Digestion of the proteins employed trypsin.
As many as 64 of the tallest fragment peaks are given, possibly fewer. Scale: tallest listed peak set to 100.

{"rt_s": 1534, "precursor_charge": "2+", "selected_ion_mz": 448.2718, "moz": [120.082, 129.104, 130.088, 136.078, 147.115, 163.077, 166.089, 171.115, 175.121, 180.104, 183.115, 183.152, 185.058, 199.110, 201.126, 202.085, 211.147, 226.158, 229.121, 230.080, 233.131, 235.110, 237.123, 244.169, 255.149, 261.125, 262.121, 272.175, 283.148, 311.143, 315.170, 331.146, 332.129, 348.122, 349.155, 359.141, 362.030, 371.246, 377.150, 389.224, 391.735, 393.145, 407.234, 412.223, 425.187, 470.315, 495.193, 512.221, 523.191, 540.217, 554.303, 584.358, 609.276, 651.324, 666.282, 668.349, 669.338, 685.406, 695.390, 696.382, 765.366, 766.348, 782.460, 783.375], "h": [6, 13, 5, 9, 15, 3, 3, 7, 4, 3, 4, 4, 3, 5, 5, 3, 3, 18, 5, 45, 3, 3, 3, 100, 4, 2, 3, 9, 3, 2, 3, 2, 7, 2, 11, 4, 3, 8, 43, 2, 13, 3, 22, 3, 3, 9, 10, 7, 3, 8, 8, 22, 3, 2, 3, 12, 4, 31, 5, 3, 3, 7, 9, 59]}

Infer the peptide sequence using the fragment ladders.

Precursor record: m/z 448.2718 | charge 2+ | neutral mass 894.529 Da.

y fragments, read from the C-terminus, starting with one water and one proton (19.018):
y1 175.121: +156.103 = R
y2 272.175: +97.054 = P
y3 371.246: +99.071 = V
y4 470.315: +99.069 = V
y5 584.358: +114.043 = N
y6 685.406: +101.048 = T
y7 782.460: +97.054 = P
Interval from the last y ion to the full peptide (MH+): 113.08 = L/I

Peptide match LPTNVVPR; calc. mass 894.529 Da. Telling L from I takes more than these masses.

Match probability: 99%
Identified fragments: y1 (175.121); y2 (272.175); y3 (371.246); y4 (470.315); y5 (584.358); y6 (685.406); y7 (782.460); y7++ (391.735); b2 (211.147); y2-NH3 (255.149); a2 (183.152)